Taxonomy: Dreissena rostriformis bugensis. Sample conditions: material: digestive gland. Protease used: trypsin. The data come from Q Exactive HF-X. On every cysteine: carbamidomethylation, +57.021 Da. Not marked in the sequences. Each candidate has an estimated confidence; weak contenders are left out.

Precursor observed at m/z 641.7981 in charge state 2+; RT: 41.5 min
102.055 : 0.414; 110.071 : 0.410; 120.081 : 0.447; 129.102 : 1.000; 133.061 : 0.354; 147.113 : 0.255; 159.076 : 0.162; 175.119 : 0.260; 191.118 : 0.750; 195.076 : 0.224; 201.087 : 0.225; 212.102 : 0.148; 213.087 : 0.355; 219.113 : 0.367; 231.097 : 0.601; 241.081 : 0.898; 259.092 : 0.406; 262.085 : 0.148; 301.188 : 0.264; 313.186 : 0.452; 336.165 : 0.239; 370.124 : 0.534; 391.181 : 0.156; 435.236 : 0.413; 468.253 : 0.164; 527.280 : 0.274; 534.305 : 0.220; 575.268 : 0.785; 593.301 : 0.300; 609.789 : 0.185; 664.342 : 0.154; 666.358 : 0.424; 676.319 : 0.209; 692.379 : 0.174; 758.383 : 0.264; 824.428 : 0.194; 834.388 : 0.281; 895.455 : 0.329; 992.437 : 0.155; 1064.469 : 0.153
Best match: AFTEGTTPSKED
Estimated confidence: 90%
Modifications: none
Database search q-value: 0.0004
Precursor neutral mass: 1281.582 Da
Order not shown by the fragments: A1-F2, T3-E4, G5-T6, P8-S9, K10-D12
Annotated peaks: {"imm E": 102.055, "imm F": 120.081, "a2": 191.118, "b2": 219.113, "internal PSK": 313.186, "y3": 391.181, "y5": 575.268, "y6": 676.319, "y8": 834.388, "y10": 1064.469}